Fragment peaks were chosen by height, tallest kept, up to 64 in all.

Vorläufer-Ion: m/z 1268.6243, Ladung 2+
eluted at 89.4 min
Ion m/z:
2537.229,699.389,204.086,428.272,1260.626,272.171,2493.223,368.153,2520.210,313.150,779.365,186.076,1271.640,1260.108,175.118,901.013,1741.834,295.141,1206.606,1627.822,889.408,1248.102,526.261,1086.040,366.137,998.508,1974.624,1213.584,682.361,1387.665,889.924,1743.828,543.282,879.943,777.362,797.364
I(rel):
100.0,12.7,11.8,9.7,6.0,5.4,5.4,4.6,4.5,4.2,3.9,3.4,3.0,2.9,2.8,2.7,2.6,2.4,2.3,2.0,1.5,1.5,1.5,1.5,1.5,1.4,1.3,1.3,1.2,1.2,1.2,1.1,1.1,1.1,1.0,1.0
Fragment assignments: y1 +R (175.118), y2 +P (272.171), y3 +R (428.272), y6 +VGD (699.389), b3 +[Gln->pyro-Glu]-QQQ (368.153), b7 (779.365), y6-17 (682.361), precursor-17^2 (1260.108), int(QPS-18) (295.141), int(QPS) (313.150), int(PSQVN) (526.261)
Match: [Gln->pyro-Glu]-QQQPSQVNPTGTSSVVTDVGDRPR
How sure: probable, 90%
Elemental formula: C104H170N34O40
Intensity explained: 24%
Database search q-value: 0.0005
Protein: Ubiquilin 1,2, putative (G4M0X2)
Position in protein: 76-99
Measured neutral mass: 2535.234 Da
Residues whose order the peaks leave open: Q1-Q3, P4-V7, N8-D18, V19-D21

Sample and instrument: Biological source: Schistosoma mansoni. Sample conditions: material: male posterior third (back end); time: adult, 45 days after mouse infection; sex: male. The digestion used trypsin.